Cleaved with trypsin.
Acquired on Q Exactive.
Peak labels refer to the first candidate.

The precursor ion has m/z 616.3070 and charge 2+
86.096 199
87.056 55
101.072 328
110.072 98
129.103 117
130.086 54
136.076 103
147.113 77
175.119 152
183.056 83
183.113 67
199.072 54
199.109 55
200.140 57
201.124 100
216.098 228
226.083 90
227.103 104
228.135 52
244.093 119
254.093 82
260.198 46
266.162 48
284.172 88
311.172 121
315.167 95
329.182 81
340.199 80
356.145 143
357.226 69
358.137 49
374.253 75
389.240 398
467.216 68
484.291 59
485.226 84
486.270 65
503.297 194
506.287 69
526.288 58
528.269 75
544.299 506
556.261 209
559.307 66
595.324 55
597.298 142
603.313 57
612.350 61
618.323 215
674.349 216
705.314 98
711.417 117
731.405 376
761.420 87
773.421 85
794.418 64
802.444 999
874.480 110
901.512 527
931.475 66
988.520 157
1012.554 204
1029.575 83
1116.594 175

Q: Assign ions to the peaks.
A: 147.113 is y1 +K, 284.172 is y2 +H, 484.291 is y4 +SL, 612.350 is y5 +Q, 711.417 is y6 +V, 874.480 is y7 +Y, 988.520 is y8 +N, 244.093 is b2 +NE, 358.137 is b3 +N, 129.103 is y1-18, 130.086 is y1-17, 266.162 is y2-18, 595.324 is y5-17, 226.083 is b2-18, 87.056 is a1, 216.098 is a2, 86.096 is immonium L/I, 101.072 is immonium Q, 110.072 is immonium H, 136.076 is immonium Y

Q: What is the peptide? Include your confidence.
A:
1. NENYVQSLHK, 0.99